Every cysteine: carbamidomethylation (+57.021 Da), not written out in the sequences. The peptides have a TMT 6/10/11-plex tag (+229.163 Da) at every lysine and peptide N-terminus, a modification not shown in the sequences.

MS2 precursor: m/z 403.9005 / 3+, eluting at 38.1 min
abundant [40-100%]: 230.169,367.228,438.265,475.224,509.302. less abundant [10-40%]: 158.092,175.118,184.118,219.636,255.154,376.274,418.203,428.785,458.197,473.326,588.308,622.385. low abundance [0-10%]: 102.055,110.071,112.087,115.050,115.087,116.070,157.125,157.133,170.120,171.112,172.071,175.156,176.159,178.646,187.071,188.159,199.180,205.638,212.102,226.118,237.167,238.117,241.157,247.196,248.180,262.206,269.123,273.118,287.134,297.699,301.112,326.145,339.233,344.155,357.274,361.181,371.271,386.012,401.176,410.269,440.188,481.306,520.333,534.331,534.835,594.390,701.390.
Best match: HAALLGGGQ(+0.98)R
Confidence: 99%
Other possibilities: none in contention
Formula: C49[13C]4H89N16[15N]O15
Monoisotopic mass: 1208.6829 Da
Matched intensity: 77%
Bonds covered: 8 of 9
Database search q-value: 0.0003
Protein match: Propionyl-CoA carboxylase beta chain, mitochondrial (Pccb, Q99MN9)
Organism: Mus musculus
Order taken from the database: G8-Q9
Labelled peaks: {"y1": 175.118, "y3": 361.181, "y4": 418.203, "y5": 475.224, "y5^2": 238.117, "y6": 588.308, "y7": 701.390, "b1": 367.228, "b1^2": 184.118, "b2": 438.265, "b2^2": 219.636, "b3": 509.302, "b3^2": 255.154, "b4": 622.385, "y1-17": 158.092, "y2-17": 287.134, "y3-17": 344.155, "y4-17": 401.176, "y5-17": 458.197, "a1": 339.233, "a2": 410.269, "a3": 481.306, "a4": 594.390, "int GG": 115.050, "int LG": 171.112, "int GGG": 172.071, "int GQ(+0.98)": 187.071, "int GGGQ(+0.98)": 301.112, "Imm-H": 110.071, "Imm-R-17": 112.087, "intact tag": 230.169}

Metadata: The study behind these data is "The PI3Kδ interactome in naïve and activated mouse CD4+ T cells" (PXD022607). This one is from Mus musculus. Sample details: material: CD4+ T cell blasts; extract: streptavidin affinity purification; mixed: p110δ-AviTag vs control pull-down, unstimulated vs TCR-stimulated. The digestion used trypsin. Setup: Q Exactive Plus, HCD.